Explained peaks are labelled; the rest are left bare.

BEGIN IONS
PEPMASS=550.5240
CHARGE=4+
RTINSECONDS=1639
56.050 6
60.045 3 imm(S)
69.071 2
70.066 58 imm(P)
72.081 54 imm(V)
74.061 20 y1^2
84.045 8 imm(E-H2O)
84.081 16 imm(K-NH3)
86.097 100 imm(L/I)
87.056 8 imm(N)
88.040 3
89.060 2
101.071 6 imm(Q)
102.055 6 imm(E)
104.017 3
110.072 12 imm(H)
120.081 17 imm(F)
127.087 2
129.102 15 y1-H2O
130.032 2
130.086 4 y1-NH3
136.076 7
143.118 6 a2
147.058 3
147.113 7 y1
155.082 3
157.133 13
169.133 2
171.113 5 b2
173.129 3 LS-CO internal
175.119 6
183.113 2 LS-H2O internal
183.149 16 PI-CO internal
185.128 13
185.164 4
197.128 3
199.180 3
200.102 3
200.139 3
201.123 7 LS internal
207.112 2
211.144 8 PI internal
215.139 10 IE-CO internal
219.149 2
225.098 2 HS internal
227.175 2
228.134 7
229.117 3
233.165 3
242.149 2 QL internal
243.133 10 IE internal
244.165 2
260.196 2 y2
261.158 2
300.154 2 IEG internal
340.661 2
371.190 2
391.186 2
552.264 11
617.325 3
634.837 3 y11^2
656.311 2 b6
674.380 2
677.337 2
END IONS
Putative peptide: VAHSFNC(pam)TPIEGM(ox)LSHQLK
Reliability: very likely, 90%
Modified residues: propionamide on C7 and oxidation on M13
Formula: C95H151N27O29S2
Theoretical neutral mass: 2198.0612 Da
Error: +2.6 ppm
Explained intensity: 76%
Cleavages seen: 5 of 18
Protein: Proliferation-associated protein 2G4 (PA2G4, Q9UQ80)
Residues: 173-191
Taxon: Homo sapiens

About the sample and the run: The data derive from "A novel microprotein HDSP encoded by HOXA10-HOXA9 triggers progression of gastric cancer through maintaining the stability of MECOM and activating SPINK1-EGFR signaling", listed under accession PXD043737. The sample was obtained from Homo sapiens. Digestion of the proteins employed trypsin. Acquired on Q Exactive HF with HCD.